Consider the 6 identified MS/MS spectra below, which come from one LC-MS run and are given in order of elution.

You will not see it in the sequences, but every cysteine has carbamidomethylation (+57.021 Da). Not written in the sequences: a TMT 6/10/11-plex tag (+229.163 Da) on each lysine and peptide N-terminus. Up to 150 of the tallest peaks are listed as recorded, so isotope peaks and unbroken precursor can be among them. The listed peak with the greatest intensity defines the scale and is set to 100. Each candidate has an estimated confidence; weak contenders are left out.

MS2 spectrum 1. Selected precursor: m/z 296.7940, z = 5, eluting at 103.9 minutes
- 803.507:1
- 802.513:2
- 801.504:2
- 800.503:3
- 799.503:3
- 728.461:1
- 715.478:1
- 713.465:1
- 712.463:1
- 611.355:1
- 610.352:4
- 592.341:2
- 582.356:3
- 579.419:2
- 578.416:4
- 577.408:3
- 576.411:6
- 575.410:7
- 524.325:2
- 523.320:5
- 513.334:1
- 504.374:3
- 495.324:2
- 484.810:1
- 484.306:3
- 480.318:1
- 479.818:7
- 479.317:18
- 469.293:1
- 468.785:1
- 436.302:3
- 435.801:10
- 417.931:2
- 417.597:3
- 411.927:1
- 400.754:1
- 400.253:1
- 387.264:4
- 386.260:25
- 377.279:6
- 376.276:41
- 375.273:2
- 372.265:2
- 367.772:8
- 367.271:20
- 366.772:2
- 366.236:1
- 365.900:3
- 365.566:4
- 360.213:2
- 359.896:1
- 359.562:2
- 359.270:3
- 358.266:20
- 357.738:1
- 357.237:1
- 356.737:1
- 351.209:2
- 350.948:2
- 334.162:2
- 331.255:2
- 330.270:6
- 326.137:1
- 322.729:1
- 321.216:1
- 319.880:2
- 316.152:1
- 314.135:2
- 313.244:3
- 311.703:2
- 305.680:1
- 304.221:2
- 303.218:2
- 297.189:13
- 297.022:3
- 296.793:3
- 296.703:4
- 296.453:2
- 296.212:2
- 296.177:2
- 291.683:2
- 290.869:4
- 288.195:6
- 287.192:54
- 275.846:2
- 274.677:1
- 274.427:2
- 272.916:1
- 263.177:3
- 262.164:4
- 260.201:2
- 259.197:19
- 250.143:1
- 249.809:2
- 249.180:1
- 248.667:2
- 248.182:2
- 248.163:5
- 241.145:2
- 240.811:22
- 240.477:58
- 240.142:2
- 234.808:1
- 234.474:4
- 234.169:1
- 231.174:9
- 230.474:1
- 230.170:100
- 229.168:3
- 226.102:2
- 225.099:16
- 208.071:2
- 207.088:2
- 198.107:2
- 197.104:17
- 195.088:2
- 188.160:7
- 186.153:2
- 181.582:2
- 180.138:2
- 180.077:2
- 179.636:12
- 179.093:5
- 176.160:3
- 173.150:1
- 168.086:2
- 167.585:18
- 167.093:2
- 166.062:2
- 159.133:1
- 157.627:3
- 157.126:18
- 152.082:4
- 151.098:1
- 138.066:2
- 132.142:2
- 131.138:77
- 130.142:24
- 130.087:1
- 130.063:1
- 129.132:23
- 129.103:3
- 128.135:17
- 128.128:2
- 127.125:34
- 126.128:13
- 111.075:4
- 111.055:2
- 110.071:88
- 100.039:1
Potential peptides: {"GVHSHKK": 0.99}
Fragment ions: 230.170 (tag ion) | 110.071 (immonium H) | 131.138 (reporter) | 287.192 (b1) | 376.276 (y1) | 127.125 (reporter) | 386.260 (b2) | 130.142 (reporter) | 129.132 (reporter) | 358.266 (a2) | 367.271 (y2++) | 259.197 (a1) | 479.317 (y4++) | 128.135 (reporter) | 197.104 (internal HS-CO) | 225.099 (internal HS) | 126.128 (reporter) | 435.801 (y3++) | 231.174 (tag ion M+1) | 367.772 (y2++ M+1) | 479.818 (y4++ M+1) | 377.279 (y1 M+1) | 288.195 (b1 M+1) | 523.320 (b3) | 262.164 (b3++) | 387.264 (b2 M+1) | 610.352 (b4) | 111.075 (immonium H M+1) | 290.869 (y3+++) | 365.566 (y5+++) | 436.302 (y3++ M+1) | 582.356 (a4) | 365.900 (y5+++ M+1) | 359.270 (a2 M+1) | 296.793 (precursor^5) | 132.142 (reporter M+1) | 249.809 (b5+++) | 207.088 (internal HS-H2O) | 495.324 (a3) | 260.201 (a1 M+1) | 319.880 (y4+++) | 524.325 (b3 M+1) | 128.128 (reporter) | 226.102 (internal HS M+1) | 592.341 (b4-H2O) | 198.107 (internal HS-CO M+1) | 480.318 (y4++ M+2) | 250.143 (b5+++ M+1) | 366.236 (y5+++ M+2) | 611.355 (b4 M+1) | 305.680 (b4++)

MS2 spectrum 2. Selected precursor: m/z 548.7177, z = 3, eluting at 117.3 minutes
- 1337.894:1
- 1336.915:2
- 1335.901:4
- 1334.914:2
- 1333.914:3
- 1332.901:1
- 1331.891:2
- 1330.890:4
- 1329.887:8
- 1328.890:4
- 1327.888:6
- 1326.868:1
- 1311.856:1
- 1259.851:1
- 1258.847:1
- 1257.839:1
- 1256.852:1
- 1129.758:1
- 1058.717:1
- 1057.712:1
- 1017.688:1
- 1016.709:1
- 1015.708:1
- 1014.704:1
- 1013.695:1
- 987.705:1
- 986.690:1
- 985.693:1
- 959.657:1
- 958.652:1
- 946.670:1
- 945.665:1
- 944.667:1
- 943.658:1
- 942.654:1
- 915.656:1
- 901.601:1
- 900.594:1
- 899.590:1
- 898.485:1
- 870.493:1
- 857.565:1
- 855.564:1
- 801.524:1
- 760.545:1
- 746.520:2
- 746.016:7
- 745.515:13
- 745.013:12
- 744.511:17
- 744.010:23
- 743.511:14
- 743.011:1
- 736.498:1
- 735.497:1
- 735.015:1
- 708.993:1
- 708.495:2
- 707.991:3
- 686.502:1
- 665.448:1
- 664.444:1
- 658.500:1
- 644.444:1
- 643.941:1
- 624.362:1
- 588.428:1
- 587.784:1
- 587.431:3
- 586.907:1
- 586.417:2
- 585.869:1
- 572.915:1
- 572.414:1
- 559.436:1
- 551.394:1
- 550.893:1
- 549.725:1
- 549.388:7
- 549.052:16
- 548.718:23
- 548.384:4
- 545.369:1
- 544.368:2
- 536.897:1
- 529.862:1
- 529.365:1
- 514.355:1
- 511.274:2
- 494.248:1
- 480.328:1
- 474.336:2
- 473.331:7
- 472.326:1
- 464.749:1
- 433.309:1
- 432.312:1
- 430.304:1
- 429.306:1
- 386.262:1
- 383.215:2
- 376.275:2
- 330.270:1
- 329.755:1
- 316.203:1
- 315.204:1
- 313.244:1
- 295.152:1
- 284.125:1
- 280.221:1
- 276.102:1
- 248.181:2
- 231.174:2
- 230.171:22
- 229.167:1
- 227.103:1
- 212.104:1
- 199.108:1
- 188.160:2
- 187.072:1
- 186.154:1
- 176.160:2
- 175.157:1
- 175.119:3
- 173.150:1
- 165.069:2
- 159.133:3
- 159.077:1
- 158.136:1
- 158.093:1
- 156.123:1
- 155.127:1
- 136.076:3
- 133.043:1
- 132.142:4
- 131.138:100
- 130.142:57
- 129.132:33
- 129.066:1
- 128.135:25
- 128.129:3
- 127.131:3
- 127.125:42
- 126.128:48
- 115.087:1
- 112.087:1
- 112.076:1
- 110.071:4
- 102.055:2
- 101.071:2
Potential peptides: {"KVGKAPK": 0.98}
Fragment ions: 131.138 (reporter) | 130.142 (reporter) | 126.128 (reporter) | 127.125 (reporter) | 129.132 (reporter) | 128.135 (reporter) | 548.718 (precursor+++) | 230.171 (tag ion) | 549.052 (precursor+++ M+1) | 743.511 (b3) | 549.388 (precursor+++ M+2) | 473.331 (y2) | 132.142 (reporter M+1) | 127.131 (reporter) | 587.431 (b1) | 128.129 (reporter) | 376.275 (y1) | 544.368 (y3) | 586.417 (b5++) | 474.336 (y2 M+1) | 231.174 (tag ion M+1) | 550.893 (b4++) | 549.725 (precursor+++ M+3) | 686.502 (b2) | 559.436 (a1) | 529.365 (y6++) | 551.394 (b4++ M+1) | 1057.712 (y6) | 958.652 (y5) | 658.500 (a2) | 959.657 (y5 M+1) | 529.862 (y6++ M+1) | 1058.717 (y6 M+1) | 545.369 (y3 M+1)

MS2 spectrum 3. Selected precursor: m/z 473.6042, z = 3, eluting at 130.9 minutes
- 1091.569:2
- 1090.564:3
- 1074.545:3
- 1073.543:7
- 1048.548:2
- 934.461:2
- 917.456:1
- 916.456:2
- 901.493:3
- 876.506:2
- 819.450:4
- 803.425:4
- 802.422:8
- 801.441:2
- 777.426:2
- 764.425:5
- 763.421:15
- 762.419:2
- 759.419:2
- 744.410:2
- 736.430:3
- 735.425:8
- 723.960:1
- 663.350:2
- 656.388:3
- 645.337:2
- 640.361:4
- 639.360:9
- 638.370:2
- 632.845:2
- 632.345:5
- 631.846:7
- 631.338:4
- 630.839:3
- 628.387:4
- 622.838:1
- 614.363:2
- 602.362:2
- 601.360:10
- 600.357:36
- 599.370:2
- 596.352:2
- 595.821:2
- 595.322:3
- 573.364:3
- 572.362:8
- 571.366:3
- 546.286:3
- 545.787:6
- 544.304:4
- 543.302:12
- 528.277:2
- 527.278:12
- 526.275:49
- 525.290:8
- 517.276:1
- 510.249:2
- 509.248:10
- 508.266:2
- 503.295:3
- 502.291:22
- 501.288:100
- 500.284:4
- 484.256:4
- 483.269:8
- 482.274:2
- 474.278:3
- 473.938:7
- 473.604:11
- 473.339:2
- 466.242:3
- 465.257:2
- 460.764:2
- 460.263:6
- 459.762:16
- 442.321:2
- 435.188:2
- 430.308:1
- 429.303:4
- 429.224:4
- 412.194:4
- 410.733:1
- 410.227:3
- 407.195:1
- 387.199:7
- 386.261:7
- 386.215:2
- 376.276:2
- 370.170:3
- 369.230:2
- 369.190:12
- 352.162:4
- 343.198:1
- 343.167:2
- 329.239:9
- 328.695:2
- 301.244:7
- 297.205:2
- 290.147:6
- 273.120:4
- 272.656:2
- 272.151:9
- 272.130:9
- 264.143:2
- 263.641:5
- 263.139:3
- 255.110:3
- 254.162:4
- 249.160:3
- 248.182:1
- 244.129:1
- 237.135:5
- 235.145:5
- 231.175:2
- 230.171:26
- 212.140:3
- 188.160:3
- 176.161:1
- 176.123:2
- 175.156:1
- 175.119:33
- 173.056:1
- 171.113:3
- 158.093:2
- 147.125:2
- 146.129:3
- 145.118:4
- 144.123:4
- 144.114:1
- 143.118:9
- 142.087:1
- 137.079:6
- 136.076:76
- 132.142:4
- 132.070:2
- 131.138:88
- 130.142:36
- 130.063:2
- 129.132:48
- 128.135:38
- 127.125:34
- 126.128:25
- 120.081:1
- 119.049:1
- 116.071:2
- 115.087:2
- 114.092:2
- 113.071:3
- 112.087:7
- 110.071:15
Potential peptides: {"VGDVYIPRDR": 0.99}
Fragment ions: 501.288 (b3) | 131.138 (reporter) | 136.076 (immonium Y) | 526.275 (y4-NH3) | 129.132 (reporter) | 128.135 (reporter) | 600.357 (b4) | 130.142 (reporter) | 127.125 (reporter) | 175.119 (y1) | 230.171 (tag ion) | 126.128 (reporter) | 502.291 (b3 M+1) | 459.762 (y7++) | 763.421 (b5) | 543.302 (y4) | 527.278 (y4-NH3 M+1) | 369.190 (internal PRD) | 473.604 (precursor+++) | 601.360 (b4 M+1) | 639.360 (y5-NH3) | 272.151 (y4++) | 329.239 (b1) | 802.422 (y6-NH3) | 572.362 (a4) | 525.290 (y4-H2O) | 735.425 (a5) | 112.087 (immonium R-NH3) | 301.244 (a1) | 473.938 (precursor+++ M+1) | 1073.543 (y9-NH3) | 386.261 (b2) | 545.787 (y9++) | 290.147 (y2) | 137.079 (immonium Y M+1) | 460.263 (y7++ M+1) | 235.145 (internal VY-CO) | 764.425 (b5 M+1) | 263.641 (y4-NH3++) | 132.142 (reporter M+1) | 819.450 (y6) | 803.425 (y6-NH3 M+1) | 254.162 (internal PR) | 273.120 (y2-NH3) | 429.224 (y3-NH3) | 544.304 (y4 M+1) | 640.361 (y5-NH3 M+1) | 263.139 (internal VY) | 1074.545 (y9-NH3 M+1) | 546.286 (y9++ M+1) | 410.227 (y6++) | 656.388 (y5) | 901.493 (y7-NH3) | 573.364 (a4 M+1) | 1090.564 (y9) | 503.295 (b3 M+2) | 736.430 (a5 M+1) | 474.278 (precursor+++ M+2) | 482.274 (internal IPRD) | 328.695 (y5++) | 158.093 (y1-NH3) | 272.656 (y4++ M+1) | 460.764 (y7++ M+2) | 176.123 (y1 M+1) | 528.277 (y4-NH3 M+2) | 264.143 (y4-NH3++ M+1) | 508.266 (y8-H2O++) | 435.188 (internal GDVY) | 602.362 (b4 M+2) | 876.506 (b6) | 1091.569 (y9 M+1) | 231.175 (tag ion M+1) | 801.441 (y6-H2O) | 638.370 (y5-H2O) | 410.733 (y6++ M+1) | 173.056 (internal GD) | 517.276 (y8++)

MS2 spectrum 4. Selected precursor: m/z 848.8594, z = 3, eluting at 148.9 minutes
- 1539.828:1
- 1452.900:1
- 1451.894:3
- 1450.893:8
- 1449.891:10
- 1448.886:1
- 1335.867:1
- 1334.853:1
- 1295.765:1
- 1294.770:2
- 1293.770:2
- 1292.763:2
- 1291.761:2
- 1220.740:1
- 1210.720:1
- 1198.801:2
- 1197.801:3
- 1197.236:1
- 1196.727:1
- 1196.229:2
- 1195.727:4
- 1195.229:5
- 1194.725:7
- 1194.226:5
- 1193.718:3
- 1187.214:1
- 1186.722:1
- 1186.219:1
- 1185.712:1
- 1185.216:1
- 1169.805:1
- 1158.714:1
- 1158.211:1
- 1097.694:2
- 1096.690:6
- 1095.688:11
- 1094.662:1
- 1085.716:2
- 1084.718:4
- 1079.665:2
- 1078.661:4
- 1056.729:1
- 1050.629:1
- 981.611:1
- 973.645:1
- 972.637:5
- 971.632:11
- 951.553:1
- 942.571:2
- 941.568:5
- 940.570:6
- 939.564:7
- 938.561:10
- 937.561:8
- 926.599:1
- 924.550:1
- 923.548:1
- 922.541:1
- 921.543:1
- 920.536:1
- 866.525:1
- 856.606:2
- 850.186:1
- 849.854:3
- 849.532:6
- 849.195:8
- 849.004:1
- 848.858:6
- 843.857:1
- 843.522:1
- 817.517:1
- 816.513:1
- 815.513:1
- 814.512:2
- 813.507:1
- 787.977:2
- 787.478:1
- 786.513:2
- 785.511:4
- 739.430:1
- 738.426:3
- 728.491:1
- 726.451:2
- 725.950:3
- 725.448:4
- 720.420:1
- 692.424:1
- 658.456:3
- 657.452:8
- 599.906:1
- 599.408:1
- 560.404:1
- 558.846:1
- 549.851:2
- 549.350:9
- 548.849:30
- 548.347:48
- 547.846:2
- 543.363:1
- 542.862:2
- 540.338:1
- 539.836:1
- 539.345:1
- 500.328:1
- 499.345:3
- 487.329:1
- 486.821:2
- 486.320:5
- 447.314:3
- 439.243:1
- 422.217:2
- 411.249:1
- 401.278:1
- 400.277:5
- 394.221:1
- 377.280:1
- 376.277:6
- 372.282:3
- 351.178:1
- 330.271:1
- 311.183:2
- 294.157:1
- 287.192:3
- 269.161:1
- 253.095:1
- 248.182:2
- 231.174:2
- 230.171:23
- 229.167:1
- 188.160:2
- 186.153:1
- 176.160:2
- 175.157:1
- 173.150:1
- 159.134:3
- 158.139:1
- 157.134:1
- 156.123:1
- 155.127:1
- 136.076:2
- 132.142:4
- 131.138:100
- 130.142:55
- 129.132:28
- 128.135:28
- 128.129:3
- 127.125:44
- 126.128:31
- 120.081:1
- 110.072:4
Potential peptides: {"GIVKDIIHDPGRGAPLAK": 0.99}
Fragment ions: 131.138 (reporter) | 130.142 (reporter) | 548.347 (y9++) | 127.125 (reporter) | 126.128 (reporter) | 548.849 (y9++ M+1) | 128.135 (reporter) | 129.132 (reporter) | 230.171 (tag ion) | 1095.688 (y9) | 971.632 (b5) | 1449.891 (b9) | 549.350 (y9++ M+2) | 1450.893 (b9 M+1) | 657.452 (y4) | 849.195 (precursor+++ M+1) | 1096.690 (y9 M+1) | 848.858 (precursor+++) | 849.532 (precursor+++ M+2) | 376.277 (y1) | 486.320 (b5++) | 400.277 (b2) | 972.637 (b5 M+1) | 132.142 (reporter M+1) | 785.511 (y6) | 725.448 (b9++) | 110.072 (immonium H) | 1084.718 (b6) | 1078.661 (y9-NH3) | 447.314 (y2) | 287.192 (b1) | 1451.894 (b9 M+2) | 658.456 (y4 M+1) | 372.282 (a2) | 499.345 (b3) | 128.129 (reporter) | 725.950 (b9++ M+1) | 1197.801 (b7) | 1079.665 (y9-NH3 M+1) | 311.183 (internal PGR) | 542.862 (b6++) | 856.606 (b4) | 231.174 (tag ion M+1) | 486.821 (b5++ M+1) | 1097.694 (y9 M+2) | 549.851 (y9++ M+3) | 1085.716 (b6 M+1) | 1198.801 (b7 M+1) | 726.451 (b9++ M+2) | 786.513 (y6 M+1) | 787.977 (y13++ M+1) | 539.836 (y9-NH3++) | 787.478 (y13++) | 599.408 (b7++) | 253.095 (internal HD) | 728.491 (y5) | 973.645 (b5 M+2) | 1056.729 (a6) | 543.363 (b6++ M+1) | 1334.853 (b8) | 439.243 (internal PGRGA) | 560.404 (y3) | 1335.867 (b8 M+1) | 1452.900 (b9 M+3) | 599.906 (b7++ M+1) | 540.338 (y9-NH3++ M+1) | 1169.805 (a7) | 401.278 (b2 M+1) | 1210.720 (y10) | 981.611 (y8-NH3) | 377.280 (y1 M+1)

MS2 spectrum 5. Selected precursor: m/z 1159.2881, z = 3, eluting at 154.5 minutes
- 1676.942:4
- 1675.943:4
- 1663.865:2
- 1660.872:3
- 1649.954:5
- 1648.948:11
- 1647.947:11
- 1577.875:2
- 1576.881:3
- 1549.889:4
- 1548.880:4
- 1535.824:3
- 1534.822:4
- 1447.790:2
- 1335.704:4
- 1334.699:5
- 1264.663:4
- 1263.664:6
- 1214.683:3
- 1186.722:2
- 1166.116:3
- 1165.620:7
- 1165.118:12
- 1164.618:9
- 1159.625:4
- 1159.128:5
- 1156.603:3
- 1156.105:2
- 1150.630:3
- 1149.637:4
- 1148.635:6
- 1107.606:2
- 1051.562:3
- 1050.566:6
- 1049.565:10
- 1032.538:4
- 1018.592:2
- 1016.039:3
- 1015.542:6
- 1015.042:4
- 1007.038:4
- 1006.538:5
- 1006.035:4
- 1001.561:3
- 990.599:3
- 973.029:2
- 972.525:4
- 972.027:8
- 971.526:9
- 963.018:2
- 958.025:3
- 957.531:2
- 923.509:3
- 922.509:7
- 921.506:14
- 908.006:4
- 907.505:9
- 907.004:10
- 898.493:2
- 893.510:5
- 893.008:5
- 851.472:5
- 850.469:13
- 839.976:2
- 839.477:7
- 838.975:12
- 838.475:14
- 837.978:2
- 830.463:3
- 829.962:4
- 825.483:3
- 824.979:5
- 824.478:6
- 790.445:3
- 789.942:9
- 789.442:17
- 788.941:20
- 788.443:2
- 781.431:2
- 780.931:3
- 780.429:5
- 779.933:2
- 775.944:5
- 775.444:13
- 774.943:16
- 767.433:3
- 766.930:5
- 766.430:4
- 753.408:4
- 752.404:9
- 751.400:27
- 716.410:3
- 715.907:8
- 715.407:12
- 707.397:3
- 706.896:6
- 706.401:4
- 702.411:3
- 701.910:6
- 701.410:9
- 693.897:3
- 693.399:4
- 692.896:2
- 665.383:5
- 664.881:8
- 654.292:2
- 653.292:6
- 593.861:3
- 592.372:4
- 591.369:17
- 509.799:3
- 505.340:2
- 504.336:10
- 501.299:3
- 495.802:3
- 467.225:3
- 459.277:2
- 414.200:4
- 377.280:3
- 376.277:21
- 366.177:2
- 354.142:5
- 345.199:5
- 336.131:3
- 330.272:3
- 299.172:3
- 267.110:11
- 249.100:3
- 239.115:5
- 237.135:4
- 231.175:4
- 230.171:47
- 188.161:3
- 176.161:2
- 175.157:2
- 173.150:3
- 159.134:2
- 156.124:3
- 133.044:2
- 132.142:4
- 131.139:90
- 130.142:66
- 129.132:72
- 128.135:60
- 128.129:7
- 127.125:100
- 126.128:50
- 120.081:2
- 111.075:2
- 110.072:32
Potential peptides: {"DRCKPVNTFVHESLADVQAVCSQK": 0.99}
Fragment ions: 127.125 (reporter) | 131.139 (reporter) | 129.132 (reporter) | 130.142 (reporter) | 128.135 (reporter) | 126.128 (reporter) | 230.171 (tag ion) | 110.072 (immonium H) | 751.400 (y4) | 376.277 (y1) | 788.941 (b9++) | 789.442 (b9++ M+1) | 591.369 (y3) | 838.475 (b10++) | 921.506 (y6) | 850.469 (y5) | 715.407 (b8++) | 1165.118 (b16++ M+1) | 838.975 (b10++ M+1) | 267.110 (internal HE) | 1647.947 (a10) | 1648.948 (a10 M+1) | 1049.565 (y7) | 504.336 (y2) | 907.004 (b11++) | 752.404 (y4 M+1) | 907.505 (b11++ M+1) | 971.526 (b12++) | 789.942 (b9++ M+2) | 1164.618 (b16++) | 972.027 (b12++ M+1) | 715.907 (b8++ M+1) | 664.881 (b7++) | 1165.620 (b16++ M+2) | 839.477 (b10++ M+2) | 128.129 (reporter) | 922.509 (y6 M+1) | 1148.635 (y8) | 1015.542 (b13++ M+1) | 1263.664 (y9) | 1050.566 (y7 M+1) | 706.896 (b8-NH3++) | 1649.954 (a10 M+2) | 1334.699 (y10) | 851.472 (y5 M+1) | 239.115 (internal HE-CO) | 780.429 (b9-NH3++) | 1006.538 (b13-H2O++ M+1) | 345.199 (b1) | 354.142 (internal HES) | 665.383 (b7++ M+1) | 1015.042 (b13++) | 1675.943 (b10) | 231.175 (tag ion M+1) | 1335.704 (y10 M+1) | 1548.880 (a9) | 753.408 (y4 M+2) | 972.525 (b12++ M+2) | 1149.637 (y8 M+1) | 908.006 (b11++ M+2) | 1264.663 (y9 M+1) | 132.142 (reporter M+1) | 1006.035 (b13-H2O++) | 592.372 (y3 M+1) | 237.135 (internal VH) | 1549.889 (a9 M+1) | 1032.538 (y7-NH3) | 706.401 (b8-H2O++) | 1534.822 (y12) | 829.962 (b10-NH3++) | 414.200 (internal ADVQ) | 1676.942 (b10 M+1) | 1007.038 (b13-H2O++ M+2) | 716.410 (b8++ M+2) | 780.931 (b9-NH3++ M+1) | 377.280 (y1 M+1) | 1535.824 (y12 M+1) | 1166.116 (b16++ M+3) | 299.172 (internal VQA) | 830.463 (b10-NH3++ M+1) | 1576.881 (b9) | 1016.039 (b13++ M+2) | 990.599 (a4) | 509.799 (b4++) | 1001.561 (b4-NH3) | 1156.603 (b16-NH3++ M+1) | 707.397 (b8-NH3++ M+1) | 501.299 (b2) | 249.100 (internal HE-H2O) | 790.445 (b9++ M+3) | 336.131 (internal HES-H2O) | 1051.562 (y7 M+2) | 467.225 (internal HESL) | 923.509 (y6 M+2) | 366.177 (internal VHE) | 779.933 (b9-H2O++) | 1018.592 (b4) | 1663.865 (y13) | 781.431 (b9-NH3++ M+2) | 973.029 (b12++ M+3) | 898.493 (b11-NH3++) | 1577.875 (b9 M+1) | 1447.790 (y11) | 111.075 (immonium H M+1) | 839.976 (b10++ M+3) | 120.081 (immonium F) | 1156.105 (b16-NH3++) | 505.340 (y2 M+1) | 963.018 (b12-NH3++) | 133.044 (immonium C(cam))

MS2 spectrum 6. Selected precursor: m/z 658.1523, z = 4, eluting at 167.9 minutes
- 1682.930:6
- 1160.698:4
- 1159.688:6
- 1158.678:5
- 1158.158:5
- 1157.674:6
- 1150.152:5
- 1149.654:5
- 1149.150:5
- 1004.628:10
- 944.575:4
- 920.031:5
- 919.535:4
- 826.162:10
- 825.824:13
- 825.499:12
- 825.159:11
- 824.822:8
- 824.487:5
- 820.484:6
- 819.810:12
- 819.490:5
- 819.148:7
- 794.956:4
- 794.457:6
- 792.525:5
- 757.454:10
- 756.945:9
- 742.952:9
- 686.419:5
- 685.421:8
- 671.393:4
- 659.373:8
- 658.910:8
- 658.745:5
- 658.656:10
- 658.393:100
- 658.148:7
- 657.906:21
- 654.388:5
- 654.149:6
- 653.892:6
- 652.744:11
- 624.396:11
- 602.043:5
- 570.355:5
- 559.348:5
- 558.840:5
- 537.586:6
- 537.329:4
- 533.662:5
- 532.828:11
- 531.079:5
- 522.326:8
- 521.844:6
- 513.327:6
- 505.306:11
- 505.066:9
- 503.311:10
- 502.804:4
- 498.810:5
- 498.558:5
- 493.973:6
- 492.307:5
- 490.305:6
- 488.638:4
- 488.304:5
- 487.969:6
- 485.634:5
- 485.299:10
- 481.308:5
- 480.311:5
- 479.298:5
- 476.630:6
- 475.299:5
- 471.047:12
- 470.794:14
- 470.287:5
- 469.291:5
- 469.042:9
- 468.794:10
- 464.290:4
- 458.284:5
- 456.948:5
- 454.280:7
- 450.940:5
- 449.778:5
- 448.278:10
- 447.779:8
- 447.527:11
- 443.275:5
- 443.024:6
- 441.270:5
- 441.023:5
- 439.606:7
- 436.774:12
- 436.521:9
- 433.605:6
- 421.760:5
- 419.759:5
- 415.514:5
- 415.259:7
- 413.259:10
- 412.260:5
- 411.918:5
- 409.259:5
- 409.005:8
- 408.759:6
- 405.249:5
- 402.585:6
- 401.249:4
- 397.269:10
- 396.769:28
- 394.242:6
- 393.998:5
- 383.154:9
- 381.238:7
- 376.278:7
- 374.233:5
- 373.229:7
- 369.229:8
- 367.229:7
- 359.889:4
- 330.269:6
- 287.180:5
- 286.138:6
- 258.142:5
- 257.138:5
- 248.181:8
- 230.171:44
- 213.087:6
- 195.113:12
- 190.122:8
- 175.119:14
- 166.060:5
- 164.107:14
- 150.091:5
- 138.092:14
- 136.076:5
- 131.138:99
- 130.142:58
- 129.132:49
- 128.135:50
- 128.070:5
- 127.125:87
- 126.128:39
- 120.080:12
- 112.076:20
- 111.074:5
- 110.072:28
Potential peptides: {"RGIEKPPFELPDFIKR": 0.90}
Fragment ions: 131.138 (reporter) | 127.125 (reporter) | 130.142 (reporter) | 128.135 (reporter) | 129.132 (reporter) | 230.171 (tag ion) | 126.128 (reporter) | 396.769 (y4++) | 175.119 (y1) | 120.080 (immonium F) | 1004.628 (y6) | 397.269 (y4++ M+1) | 756.945 (b9++) | 685.421 (b4) | 819.148 (b15+++) | 373.229 (y7+++) | 454.280 (y5++) | 658.148 (precursor++++) | 654.149 (precursor-NH3++++ M+1) | 521.844 (b5++) | 513.327 (b5-NH3++) | 653.892 (precursor-NH3++++) | 794.457 (y11++) | 819.490 (b15+++ M+1) | 920.031 (b12++ M+1) | 792.525 (y4) | 686.419 (b4 M+1) | 794.956 (y11++ M+1) | 502.804 (y6++) | 919.535 (b12++)

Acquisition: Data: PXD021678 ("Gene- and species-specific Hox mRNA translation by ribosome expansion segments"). Derived from Mus musculus. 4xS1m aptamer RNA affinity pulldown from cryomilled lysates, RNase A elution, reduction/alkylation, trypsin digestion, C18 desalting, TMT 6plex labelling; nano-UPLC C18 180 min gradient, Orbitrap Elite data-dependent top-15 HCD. Protease used: trypsin. Spectra from LTQ Orbitrap Elite, fragmentation method HCD.